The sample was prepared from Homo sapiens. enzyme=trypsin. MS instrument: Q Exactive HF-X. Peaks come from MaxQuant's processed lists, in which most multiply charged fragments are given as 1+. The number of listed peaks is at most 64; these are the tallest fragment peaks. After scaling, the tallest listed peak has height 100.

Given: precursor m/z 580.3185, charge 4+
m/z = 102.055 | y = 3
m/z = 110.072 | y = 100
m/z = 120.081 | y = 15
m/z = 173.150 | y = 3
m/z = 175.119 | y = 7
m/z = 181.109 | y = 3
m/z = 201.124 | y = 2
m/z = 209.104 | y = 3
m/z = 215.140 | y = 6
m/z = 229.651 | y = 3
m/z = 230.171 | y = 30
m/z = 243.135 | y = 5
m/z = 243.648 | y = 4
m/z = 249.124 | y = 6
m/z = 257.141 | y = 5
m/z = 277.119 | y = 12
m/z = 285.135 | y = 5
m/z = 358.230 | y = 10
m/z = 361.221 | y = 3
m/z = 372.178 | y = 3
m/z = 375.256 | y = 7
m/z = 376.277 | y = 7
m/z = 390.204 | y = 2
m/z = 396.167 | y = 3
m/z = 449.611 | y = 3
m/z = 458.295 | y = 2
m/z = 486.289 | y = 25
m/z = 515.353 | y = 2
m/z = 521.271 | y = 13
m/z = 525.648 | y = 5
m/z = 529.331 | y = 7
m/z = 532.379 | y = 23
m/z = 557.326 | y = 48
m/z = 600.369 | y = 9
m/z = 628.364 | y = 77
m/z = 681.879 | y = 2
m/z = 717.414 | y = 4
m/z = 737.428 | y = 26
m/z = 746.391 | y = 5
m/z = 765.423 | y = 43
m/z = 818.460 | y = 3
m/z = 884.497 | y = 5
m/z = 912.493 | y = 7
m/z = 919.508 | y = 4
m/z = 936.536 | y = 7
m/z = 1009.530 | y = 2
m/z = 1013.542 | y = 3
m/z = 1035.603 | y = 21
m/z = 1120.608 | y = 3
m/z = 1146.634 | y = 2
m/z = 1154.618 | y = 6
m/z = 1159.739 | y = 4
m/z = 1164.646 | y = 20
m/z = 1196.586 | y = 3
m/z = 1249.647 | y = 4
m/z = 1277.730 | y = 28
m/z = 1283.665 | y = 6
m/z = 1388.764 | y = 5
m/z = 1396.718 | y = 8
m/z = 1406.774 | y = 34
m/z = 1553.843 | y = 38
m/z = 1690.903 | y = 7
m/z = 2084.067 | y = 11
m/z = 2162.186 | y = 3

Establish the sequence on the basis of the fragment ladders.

The precursor ion at m/z 580.3185 carries charge 4+, so its neutral mass is 2317.245 Da.

y series (read from the C-terminus; start 19.018, water plus a proton):
y1 376.277: +357.259 = K(+229.16)
y2 532.379: +156.102 = R
y(n) 936.536: +404.157 = a gap, left open
y(n) 1035.603: +99.067 = V
y(n) 1164.646: +129.043 = E
y(n) 1277.730: +113.084 = L/I
y(n) 1406.774: +129.044 = E
y(n) 1553.843: +147.069 = F
y(n) 1690.903: +137.060 = H
MH+ exceeds the last y ion by 627.35, corresponding to a gap, left open

Reading the b ions from the N-terminus, with a proton (1.007) as the start:
b1 358.230: +357.223 = Q with the terminal +229.16
b2 486.289: +128.059 = Q
b3 557.326: +71.037 = A
b4 628.364: +71.038 = A
b5 765.423: +137.059 = H
b6 912.493: +147.070 = F
b8 1154.618: +242.125 = perhaps E + L/I (order unknown)
b9 1283.665: +129.047 = E

What the steps support is (+229.16)-QQAAHFELEV<gap 404.157>RK(+229.16); they leave the rest open. L stands for leucine or isoleucine, which have the same mass.

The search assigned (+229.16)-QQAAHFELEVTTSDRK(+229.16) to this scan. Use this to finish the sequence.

404.157: TTSD, 404.154 by calculation
Calculated mass 2317.243 Da; observed 2317.245 Da.

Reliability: 0.99
Identified fragments: 110.07 immonium H, 628.36 b4, 557.33 b3, 765.42 b5, 1553.84 y11, 1406.77 y10, 230.17 intact tag, 1277.73 y9, 737.43 a5, 486.29 b2, 532.38 y2, 1035.60 y7, 1164.65 y8, 120.08 immonium F, 521.27 b7++, 277.12 internal-FE, 358.23 b1, 600.37 a4, 1690.90 y12, 376.28 y1, 912.49 b6, 936.54 y6, 529.33 a3, 215.14 internal-EL-CO, 249.12 internal-FE-CO, 1283.67 b9, 1154.62 b8, 243.14 internal-EL, 285.14 internal-HF, 1388.76 y10-H2O, 257.14 internal-HF-CO, 884.50 a6, 919.51 y6-NH3, 717.41 y4-NH3, 102.06 immonium E, 181.11 internal-AH-CO, 818.46 y5-NH3, 372.18 internal-ELE, 209.10 internal-AH, 201.12 internal-VT, 390.20 internal-FEL, 458.30 a2, 515.35 y2-NH3, 1146.63 y8-H2O